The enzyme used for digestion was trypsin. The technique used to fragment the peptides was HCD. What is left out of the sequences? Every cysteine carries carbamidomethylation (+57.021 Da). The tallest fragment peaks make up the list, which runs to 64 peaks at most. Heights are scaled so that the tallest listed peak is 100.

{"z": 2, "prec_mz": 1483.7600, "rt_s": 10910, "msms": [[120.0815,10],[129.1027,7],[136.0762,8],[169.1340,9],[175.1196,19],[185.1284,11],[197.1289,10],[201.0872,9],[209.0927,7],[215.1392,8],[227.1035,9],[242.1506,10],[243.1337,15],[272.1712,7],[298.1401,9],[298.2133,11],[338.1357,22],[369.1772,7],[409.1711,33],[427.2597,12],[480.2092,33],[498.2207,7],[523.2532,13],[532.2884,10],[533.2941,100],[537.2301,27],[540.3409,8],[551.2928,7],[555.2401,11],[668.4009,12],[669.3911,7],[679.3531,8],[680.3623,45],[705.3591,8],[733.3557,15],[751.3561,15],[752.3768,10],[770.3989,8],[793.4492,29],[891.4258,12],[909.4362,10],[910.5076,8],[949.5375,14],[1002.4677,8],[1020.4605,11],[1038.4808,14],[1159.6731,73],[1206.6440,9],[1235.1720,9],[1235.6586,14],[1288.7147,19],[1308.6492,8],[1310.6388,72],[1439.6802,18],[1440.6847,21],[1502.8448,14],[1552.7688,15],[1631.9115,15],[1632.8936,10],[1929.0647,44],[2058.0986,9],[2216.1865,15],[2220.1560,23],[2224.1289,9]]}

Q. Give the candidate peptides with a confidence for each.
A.
1) EPEAAGPVGTEPTVETLEPLGVLFPSTTK | 0.99

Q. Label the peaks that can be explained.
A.
mz,ion
533.2941,y5
1159.6731,y11
680.3623,y6
1929.0647,y18
409.1711,b4-H2O
480.2092,b5-H2O
793.4492,y7
537.2301,b6-H2O
338.1357,b3-H2O
1288.7147,y12
243.1337,int LE
1631.9115,y15
2216.1865,y21
733.3557,b8-H2O
751.3561,b8
949.5375,y9
1038.4808,b11
1502.8448,y14
523.2532,int PEAAGP
891.4258,b10-H2O
1020.4605,b11-H2O
555.2401,b6
909.4362,b10
120.0815,immonium F
197.1289,int PV
201.0872,int EA
169.1340,int PV-CO
1206.6440,y23++
1235.1720,y24++
2058.0986,y19
227.1035,b2
298.1401,int PEA
215.1392,int TL
498.2207,b5
129.1027,y1-H2O
369.1772,int PEAA
209.0927,b2-H2O

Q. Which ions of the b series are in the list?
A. b2, b5, b6, b8, b10 and b11.

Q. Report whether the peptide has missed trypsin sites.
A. Zero missed sites.

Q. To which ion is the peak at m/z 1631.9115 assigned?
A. Assignment for m/z 1631.9115: y15, i.e. the last 15 residues (ETLEPLGVLFPSTTK), charge 1+.